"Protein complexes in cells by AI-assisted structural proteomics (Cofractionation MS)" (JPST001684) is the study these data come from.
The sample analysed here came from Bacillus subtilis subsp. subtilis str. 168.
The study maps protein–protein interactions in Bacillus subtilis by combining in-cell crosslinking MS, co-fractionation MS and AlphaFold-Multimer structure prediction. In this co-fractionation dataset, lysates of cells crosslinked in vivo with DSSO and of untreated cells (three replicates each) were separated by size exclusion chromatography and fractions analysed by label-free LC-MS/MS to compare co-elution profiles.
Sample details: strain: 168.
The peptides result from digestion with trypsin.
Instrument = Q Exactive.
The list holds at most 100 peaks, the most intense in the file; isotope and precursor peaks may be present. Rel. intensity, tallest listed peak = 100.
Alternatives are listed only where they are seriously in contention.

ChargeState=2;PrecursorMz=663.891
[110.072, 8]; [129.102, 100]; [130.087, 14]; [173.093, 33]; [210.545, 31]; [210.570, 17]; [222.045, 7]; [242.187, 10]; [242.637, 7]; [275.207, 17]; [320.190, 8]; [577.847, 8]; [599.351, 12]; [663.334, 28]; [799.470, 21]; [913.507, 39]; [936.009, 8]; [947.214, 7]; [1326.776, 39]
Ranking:
  TAIKNPQEAVKK [90%]
PTMs: none; Molecular formula: C58H103N17O18; Theoretical neutral mass: 1325.7667 Da; Intensity explained: 65%; Bond coverage: 4 of 11; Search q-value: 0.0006; From protein: Ribose import ATP-binding protein RbsA (rbsA, P36947); Residues: 315-326; Neutral mass: 1325.767 Da
Interpreted peaks: 129.102 [y1-H2O], 130.087 [y1-NH3], 173.093 [b2], 275.207 [y2], 577.847 [y10(2+)], 799.470 [y7], 913.507 [y8], 1326.776 [parent]